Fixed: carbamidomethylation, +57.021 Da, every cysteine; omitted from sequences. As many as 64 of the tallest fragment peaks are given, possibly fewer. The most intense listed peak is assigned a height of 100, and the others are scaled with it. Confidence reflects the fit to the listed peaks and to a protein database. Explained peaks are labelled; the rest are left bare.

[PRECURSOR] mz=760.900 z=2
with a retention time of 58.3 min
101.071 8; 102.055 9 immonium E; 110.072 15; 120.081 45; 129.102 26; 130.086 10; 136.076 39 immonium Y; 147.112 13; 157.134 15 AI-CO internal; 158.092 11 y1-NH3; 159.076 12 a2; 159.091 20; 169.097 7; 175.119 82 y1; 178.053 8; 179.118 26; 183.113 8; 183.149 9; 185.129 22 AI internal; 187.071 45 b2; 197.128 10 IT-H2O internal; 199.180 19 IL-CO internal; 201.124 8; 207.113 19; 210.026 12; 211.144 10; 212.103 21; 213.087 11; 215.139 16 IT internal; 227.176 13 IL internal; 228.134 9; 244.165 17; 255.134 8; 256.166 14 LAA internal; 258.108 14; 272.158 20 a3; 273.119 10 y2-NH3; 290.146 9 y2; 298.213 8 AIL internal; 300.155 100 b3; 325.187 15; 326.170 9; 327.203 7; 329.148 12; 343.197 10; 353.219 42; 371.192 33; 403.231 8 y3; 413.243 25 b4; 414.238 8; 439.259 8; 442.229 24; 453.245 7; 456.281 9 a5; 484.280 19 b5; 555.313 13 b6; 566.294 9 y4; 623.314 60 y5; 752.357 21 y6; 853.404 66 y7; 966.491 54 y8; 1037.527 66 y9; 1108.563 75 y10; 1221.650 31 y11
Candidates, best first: {"DAILAAITEGYLDR": "very high"}
Mods: none
Chemical formula: C67H109N17O23
Species: Homo sapiens

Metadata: Species: Homo sapiens. Sample details: material: ejaculated spermatozoa. The peptides result from digestion with trypsin. Ions fragmented via HCD.